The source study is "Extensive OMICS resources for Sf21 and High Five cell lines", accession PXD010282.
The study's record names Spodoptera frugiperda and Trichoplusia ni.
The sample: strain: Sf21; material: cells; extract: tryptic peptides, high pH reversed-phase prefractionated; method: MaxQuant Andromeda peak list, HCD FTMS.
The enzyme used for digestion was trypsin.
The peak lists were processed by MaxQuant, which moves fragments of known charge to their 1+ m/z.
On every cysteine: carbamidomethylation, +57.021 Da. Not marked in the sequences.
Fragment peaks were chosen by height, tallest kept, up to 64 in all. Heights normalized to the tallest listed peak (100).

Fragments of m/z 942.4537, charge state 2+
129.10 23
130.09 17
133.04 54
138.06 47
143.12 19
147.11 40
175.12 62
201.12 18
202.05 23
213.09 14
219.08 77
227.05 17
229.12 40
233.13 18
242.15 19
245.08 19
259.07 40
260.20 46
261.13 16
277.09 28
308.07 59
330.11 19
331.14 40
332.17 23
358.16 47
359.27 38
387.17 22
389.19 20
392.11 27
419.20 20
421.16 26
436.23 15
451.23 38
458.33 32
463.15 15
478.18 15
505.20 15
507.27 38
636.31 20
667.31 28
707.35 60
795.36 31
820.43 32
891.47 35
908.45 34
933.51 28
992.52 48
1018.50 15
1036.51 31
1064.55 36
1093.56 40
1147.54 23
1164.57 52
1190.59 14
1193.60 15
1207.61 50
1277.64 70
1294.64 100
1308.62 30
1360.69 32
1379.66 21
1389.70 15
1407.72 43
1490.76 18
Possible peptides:
- AM[Oxidation]LQM[Oxidation]IQQLQTDFER (99%)
Monoisotopic mass: 1882.8917 Da
Precursor mass error: +0.6 ppm
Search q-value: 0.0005
From protein: Dynamin (LOC118263130, A0A9R0CVM1)
Taxon: Spodoptera frugiperda
Order taken from the database: A1-M2, Q4-I6, T11-D12, F13-E14
Explained peaks:
175.12 → y1
219.08 → b2
332.17 → b3
389.19 → int(M[Oxidation]LQ)
451.23 → y3
667.31 → y5
795.36 → y6
908.45 → y7
1018.50 → y8-H2O
1036.51 → y8
1147.54 → y9-NH3
1164.57 → y9
1360.69 → y11-CH4SO